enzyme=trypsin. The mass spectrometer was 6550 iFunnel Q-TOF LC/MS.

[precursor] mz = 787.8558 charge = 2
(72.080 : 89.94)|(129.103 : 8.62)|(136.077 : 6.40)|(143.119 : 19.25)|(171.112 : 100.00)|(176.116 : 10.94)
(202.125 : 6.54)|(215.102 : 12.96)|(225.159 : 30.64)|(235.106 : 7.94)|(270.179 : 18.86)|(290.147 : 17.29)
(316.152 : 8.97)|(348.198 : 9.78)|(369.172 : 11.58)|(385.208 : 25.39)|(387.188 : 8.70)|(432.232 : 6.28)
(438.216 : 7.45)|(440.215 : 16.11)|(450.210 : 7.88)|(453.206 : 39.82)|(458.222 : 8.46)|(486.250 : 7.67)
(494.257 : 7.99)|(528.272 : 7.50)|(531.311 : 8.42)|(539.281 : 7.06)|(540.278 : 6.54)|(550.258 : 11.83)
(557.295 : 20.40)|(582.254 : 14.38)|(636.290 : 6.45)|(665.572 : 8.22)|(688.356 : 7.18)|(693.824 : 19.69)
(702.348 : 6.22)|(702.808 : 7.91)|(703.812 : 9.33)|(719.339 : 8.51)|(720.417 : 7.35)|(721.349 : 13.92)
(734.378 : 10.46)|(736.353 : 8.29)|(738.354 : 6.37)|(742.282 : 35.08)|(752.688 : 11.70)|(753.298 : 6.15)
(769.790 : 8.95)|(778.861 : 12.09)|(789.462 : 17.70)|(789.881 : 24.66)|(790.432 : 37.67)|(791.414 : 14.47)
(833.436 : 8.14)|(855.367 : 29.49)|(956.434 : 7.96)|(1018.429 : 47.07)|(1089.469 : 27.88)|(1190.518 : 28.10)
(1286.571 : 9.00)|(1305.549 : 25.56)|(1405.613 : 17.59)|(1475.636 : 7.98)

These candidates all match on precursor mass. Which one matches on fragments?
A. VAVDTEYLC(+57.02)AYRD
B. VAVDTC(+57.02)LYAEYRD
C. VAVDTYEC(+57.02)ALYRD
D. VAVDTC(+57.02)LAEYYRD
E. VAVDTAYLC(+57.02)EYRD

E = VAVDTAYLC(+57.02)EYRD. Matched b and y ions by option: 12 for A, 13 for B, 12 for C, 12 for D and 18 for E.

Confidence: high, 99%
Peak assignments:
| m/z | ion |
|---|---|
| 171.112 | b2 |
| 72.080 | imm(V) |
| 1018.429 | y7 |
| 453.206 | y3 |
| 742.282 | y5 |
| 855.367 | y6 |
| 1190.518 | y9 |
| 1089.469 | y8 |
| 1305.549 | y10 |
| 385.208 | b4 |
| 557.295 | b6 |
| 143.119 | a2 |
| 270.179 | b3 |
| 290.147 | y2 |
| 582.254 | y4 |
| 721.349 | b12²⁺ |
| 215.102 | internal VD |
| 778.861 | parent-H2O²⁺ |
| 316.152 | internal VDT |
| 387.188 | internal AVDT |
| 833.436 | b8 |
| 1475.636 | y12 |
| 235.106 | internal AY |
| 702.808 | y11²⁺ |
| 486.250 | b5 |
| 539.281 | b6-H2O |
| 136.077 | imm(Y) |
| 702.348 | b7-H2O |